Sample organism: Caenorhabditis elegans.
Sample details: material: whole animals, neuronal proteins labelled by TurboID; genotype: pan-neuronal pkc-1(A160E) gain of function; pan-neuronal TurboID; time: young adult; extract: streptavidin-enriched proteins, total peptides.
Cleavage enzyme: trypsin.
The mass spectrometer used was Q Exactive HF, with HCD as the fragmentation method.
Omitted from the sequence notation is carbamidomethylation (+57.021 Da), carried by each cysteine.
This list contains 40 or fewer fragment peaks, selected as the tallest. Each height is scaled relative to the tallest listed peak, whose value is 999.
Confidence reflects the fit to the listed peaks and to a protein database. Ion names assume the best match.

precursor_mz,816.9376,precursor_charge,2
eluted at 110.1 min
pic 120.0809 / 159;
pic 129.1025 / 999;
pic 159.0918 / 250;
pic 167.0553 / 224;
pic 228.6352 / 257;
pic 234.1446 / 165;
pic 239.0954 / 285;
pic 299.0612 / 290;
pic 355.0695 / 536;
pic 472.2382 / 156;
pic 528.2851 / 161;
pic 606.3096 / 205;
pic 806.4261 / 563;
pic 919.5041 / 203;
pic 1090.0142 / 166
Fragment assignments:
234.1446 y2 +SK
606.3096 y6
806.4261 y8 +SL
919.5041 y9 +L
472.2382 b4
129.1025 y1-18
Best match: (ac)-ATKEELLSLGLSDSK - 90%
Mods: acetylation on the N-terminus | Calculated monoisotopic mass: 1631.8618 Da | Matched intensity: 50% | Backbone bonds with an ion: 5 of 14 | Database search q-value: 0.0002 | Measured neutral mass: 1631.861 Da